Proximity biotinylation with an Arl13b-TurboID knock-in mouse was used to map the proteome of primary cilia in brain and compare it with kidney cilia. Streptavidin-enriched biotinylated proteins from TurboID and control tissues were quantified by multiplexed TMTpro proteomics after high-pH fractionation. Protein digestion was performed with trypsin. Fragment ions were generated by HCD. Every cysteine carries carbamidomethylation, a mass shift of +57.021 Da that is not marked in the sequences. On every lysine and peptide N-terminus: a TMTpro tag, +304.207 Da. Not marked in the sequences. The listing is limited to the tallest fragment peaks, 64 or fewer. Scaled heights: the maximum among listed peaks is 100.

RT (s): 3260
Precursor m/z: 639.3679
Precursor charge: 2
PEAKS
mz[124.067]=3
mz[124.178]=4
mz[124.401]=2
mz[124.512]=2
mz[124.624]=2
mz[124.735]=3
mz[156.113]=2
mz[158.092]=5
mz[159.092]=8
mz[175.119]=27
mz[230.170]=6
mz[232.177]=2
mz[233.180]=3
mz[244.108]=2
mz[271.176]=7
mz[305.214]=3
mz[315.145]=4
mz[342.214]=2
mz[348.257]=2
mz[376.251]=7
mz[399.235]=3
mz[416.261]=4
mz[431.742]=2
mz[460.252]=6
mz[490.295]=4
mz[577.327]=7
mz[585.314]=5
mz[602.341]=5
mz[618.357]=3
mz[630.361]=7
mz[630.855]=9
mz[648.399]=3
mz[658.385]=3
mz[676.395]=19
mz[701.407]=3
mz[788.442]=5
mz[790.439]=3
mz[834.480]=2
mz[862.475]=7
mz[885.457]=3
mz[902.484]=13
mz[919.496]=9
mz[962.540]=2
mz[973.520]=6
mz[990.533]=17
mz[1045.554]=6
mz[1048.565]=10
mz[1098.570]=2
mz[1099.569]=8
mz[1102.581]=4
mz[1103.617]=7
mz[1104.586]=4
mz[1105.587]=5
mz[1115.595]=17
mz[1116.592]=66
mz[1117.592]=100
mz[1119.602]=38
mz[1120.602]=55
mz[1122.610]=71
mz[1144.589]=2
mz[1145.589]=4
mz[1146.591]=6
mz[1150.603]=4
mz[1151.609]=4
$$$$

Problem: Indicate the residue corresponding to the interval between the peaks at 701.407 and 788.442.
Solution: The step is 87.035; serine (S) has residue mass 87.032 and matches it.

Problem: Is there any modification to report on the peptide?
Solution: No reportable modification.

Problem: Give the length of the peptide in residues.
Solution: 9 residues.

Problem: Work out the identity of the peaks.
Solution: y1 (175.119), y4 (416.261), y5 (602.341), y6 (701.407), y7 (788.442), y8 (902.484), b1 (376.251), b2 (490.295), b3 (577.327), b4 (676.395), b5 (862.475), b6 (919.496), b7 (990.533), b8 (1103.617), y1-NH3 (158.092), y2-NH3 (271.176), y3-NH3 (342.214), y4-NH3 (399.235), y5-NH3 (585.314), y8-NH3 (885.457), b4-H2O (658.385), a1 (348.257), a4 (648.399), a5 (834.480), a7 (962.540), prec-H2O²⁺ (630.361), prec-NH3²⁺ (630.855), internal-WGA (315.145), imm. W (159.092), tag ion (305.214)

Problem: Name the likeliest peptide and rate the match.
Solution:
#1 ANSVWGALR (high)

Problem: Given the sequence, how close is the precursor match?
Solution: Computed m/z 639.3679, giving 0.0 ppm error.

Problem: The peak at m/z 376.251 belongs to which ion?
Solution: The ion b1 gives the peak at m/z 376.251; it corresponds to the first residue (A), charge 1+.

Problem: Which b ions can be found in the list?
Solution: b1, b2, b3, b4, b5, b6, b7 and b8.